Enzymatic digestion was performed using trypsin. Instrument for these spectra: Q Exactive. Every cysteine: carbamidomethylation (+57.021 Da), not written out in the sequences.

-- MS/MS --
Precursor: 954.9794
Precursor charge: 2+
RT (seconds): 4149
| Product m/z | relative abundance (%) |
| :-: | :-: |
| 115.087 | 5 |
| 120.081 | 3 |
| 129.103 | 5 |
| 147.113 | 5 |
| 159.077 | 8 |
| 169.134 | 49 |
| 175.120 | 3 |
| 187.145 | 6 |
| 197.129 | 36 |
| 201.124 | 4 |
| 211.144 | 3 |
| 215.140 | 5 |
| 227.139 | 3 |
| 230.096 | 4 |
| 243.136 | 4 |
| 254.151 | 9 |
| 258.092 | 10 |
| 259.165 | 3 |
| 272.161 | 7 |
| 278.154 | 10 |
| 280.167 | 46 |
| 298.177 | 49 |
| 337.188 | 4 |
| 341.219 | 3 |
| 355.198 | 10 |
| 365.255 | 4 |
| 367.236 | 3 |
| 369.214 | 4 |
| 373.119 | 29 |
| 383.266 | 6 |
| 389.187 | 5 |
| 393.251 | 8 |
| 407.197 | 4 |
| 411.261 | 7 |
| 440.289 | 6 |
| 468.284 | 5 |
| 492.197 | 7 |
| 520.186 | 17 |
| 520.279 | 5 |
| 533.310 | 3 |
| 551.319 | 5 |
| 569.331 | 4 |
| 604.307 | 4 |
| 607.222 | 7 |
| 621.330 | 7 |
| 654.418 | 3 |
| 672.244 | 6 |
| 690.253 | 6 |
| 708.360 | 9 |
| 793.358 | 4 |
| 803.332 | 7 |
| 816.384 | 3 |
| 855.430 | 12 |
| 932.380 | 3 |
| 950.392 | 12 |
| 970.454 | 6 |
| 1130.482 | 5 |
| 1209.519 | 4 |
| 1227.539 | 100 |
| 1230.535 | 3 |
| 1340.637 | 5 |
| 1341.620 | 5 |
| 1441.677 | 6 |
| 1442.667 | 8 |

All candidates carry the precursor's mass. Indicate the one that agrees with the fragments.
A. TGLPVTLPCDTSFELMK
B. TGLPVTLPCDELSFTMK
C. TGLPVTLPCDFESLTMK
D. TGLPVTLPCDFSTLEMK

Option D. The matched b and y ions number 14 for A, 13 for B, 14 for C and 16 for D.

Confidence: 99%
What each peak is:
147.113  y1
278.154  y2
407.197  y3
520.279  y4
621.330  y5
708.360  y6
855.430  y7
970.454  y8
1130.482  y9
1227.539  y10
1441.677  y12
159.077  b2
272.161  b3
369.214  b4
468.284  b5
569.331  b6
129.103  y1-H2O
389.187  y3-H2O
604.307  y5-NH3
1209.519  y10-H2O
254.151  b3-H2O
551.319  b6-H2O
341.219  a4
440.289  a5
280.167  internal-PVT-H2O
298.177  internal-PVT
367.236  internal-GLPV
373.119  internal-PCD
411.261  internal-LPVT
520.186  internal-PCDF
607.222  internal-PCDFS
120.081  imm F